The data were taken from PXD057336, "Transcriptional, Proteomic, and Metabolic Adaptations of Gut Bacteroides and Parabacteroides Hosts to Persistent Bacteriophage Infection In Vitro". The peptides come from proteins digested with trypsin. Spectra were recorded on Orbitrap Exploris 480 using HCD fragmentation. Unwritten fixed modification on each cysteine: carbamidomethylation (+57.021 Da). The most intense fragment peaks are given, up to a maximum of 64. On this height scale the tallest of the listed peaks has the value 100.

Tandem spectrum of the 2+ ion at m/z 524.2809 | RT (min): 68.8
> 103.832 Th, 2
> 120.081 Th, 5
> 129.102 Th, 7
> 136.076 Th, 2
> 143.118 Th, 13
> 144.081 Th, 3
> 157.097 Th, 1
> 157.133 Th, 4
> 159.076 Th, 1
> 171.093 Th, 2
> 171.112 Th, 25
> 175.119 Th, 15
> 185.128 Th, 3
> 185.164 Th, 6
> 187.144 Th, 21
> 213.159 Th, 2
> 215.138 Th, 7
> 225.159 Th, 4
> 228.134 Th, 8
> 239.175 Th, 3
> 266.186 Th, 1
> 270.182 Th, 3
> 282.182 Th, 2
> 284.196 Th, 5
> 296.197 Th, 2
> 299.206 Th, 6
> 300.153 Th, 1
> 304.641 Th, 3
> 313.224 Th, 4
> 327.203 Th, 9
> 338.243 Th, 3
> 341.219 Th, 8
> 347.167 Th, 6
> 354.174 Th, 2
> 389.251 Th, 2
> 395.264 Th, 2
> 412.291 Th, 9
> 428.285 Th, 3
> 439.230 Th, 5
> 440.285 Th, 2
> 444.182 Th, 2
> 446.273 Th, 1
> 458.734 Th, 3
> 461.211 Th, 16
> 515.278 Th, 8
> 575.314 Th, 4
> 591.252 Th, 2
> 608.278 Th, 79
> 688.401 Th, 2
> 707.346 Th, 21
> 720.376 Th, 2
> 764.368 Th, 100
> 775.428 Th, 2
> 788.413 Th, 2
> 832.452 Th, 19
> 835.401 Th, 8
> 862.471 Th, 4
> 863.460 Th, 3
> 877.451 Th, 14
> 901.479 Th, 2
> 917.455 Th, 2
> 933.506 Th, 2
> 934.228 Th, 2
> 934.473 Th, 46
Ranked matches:
#1 LGLGVFNGDR	99%
PTMs: none | Formula: C46H74N14O14 | Mass error: -3.5 ppm | Bonds covered: 8 of 9 | Protein match: Glutaminase (glsA, A0A412XUB3) | Residues: 307-316 | Species: Bacteroides intestinalis | Measured neutral mass: 1046.547 Da
Fragment matches:
F immonium	120.081
int. GV-CO	129.102
a2	143.118
int. GV	157.097
b2	171.112
y1	175.119
int. GLG	228.134
b3-H2O	266.186
int. LGV	270.182
b3	284.196
y5^2	304.641
a4	313.224
int. GLGV	327.203
b4	341.219
y3	347.167
y6^2	354.174
a5	412.291
y8^2	439.230
b5	440.285
y4-NH3	444.182
y9-H2O^2	458.734
y4	461.211
precursor-H2O^2	515.278
y5-NH3	591.252
y5	608.278
y6	707.346
y7	764.368
y8	877.451
y9	934.473